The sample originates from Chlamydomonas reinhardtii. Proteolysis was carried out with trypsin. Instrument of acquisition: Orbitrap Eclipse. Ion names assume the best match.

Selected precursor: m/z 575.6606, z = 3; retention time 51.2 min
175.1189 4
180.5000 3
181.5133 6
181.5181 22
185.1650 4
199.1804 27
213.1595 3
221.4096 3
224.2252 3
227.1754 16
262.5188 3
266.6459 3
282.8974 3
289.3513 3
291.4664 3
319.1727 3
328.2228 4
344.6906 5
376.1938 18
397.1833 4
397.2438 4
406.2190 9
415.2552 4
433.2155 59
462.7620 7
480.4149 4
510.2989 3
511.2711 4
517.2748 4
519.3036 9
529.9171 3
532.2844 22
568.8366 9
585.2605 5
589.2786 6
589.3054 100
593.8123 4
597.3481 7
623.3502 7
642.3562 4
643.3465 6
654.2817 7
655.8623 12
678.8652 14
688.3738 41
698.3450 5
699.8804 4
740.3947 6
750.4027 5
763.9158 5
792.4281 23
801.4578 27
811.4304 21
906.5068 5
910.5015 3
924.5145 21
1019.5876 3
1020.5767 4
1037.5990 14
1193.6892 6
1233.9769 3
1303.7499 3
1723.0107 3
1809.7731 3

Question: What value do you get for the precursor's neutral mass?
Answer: Taking the proton mass 1.00728 off the m/z and then multiplying by 3 gives 1723.960 Da.

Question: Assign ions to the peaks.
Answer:
  175.1189 y1
  319.1727 y3
  376.1938 y4
  433.2155 y5
  532.2844 y6
  266.6459 y6^2
  589.3054 y7
  688.3738 y8
  344.6906 y8^2
  801.4578 y9
  655.8623 y15^2
  227.1754 b2
  328.2228 b3
  415.2552 b4
  740.3947 b8
  811.4304 b9
  924.5145 b10
  1037.5990 b11
  1193.6892 b13
  397.2438 b4-H2O
  906.5068 b10-H2O
  1019.5876 b11-H2O
  1020.5767 b11-NH3
  199.1804 a2
  185.1650 int. LV-CO
  213.1595 int. LV
  397.1833 int. PGGNA

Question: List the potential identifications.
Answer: {"IITSPGGNALLVGVGGSGR": "very strong"}

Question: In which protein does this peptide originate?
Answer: Dynein axonemal heavy chain 7 (CHLRE_02g141606v5, A0A2K3E486), residues 2459 to 2477; it is shared, with other genes numbering 1.

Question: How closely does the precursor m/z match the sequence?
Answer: Calc. m/z 575.6600, error +1.1 ppm.

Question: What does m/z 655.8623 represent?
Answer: m/z 655.8623 is labelled y15^2, which refers to the last 15 residues (PGGNALLVGVGGSGR), charge 2+.